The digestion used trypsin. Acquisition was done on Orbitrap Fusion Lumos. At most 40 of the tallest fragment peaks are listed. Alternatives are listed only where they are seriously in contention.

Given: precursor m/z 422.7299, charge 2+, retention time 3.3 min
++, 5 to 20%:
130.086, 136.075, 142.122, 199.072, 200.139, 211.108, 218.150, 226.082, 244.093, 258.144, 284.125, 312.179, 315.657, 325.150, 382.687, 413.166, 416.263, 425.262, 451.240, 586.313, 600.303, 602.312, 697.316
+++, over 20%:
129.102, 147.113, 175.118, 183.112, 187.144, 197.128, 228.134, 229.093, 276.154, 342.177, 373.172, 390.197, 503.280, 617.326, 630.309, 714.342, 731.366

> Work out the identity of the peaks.
y1 +K: 147.113
y2 +E: 276.154
y4 +QV: 503.280
y5 +N: 617.326
y6 +N: 731.366
b2 +IN: 228.134
b3 +N: 342.177
y1-H2O: 129.102
y1-NH3: 130.086
y2-H2O: 258.144
y5-NH3: 600.303
y6-NH3: 714.342
b2-NH3: 211.108
b3-NH3: 325.150
a2: 200.139
int. NN: 229.093

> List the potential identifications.
* INNQVEK (98%)

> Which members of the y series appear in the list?
y1, y2, y4, y5 and y6.

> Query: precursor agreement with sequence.
Theory gives m/z 422.7298; the error is then +0.3 ppm.